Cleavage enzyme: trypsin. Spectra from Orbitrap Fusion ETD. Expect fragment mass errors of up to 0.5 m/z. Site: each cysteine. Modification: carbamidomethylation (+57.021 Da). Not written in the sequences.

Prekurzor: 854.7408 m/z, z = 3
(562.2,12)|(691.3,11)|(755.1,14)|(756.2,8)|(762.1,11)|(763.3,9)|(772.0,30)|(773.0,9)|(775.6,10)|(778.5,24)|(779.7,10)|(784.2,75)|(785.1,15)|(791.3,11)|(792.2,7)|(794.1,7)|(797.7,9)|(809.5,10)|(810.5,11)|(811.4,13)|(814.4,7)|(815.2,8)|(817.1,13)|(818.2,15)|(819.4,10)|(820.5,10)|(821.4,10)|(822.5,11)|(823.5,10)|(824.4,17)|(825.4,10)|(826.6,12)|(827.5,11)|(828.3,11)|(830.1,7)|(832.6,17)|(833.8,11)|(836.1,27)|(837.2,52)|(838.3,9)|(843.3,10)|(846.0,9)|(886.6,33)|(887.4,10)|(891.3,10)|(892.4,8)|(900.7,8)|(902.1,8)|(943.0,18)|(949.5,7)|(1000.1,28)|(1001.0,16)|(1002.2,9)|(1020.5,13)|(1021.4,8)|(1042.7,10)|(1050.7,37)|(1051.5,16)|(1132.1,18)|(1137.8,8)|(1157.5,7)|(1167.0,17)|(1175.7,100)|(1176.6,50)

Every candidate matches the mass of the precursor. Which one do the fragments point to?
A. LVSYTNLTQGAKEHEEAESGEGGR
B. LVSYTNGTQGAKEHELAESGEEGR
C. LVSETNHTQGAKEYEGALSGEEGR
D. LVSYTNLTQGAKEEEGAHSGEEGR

Select A (LVSYTNLTQGAKEHEEAESGEGGR).

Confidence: 99%
Explained peaks:
y22++: 1175.7
y22+++: 784.2
y20++: 1050.7
y17++: 886.6
y15++ or b14++: 772.0
y19++: 1000.1
y16++: 836.1
y21++: 1132.1
y18++: 943.0
b9 or y10: 1020.5
y6: 562.2
b7: 791.3
y8: 762.1
y7: 691.3
y9: 891.3
b21++: 1137.8
b7 isotope: 792.2
y11: 1157.5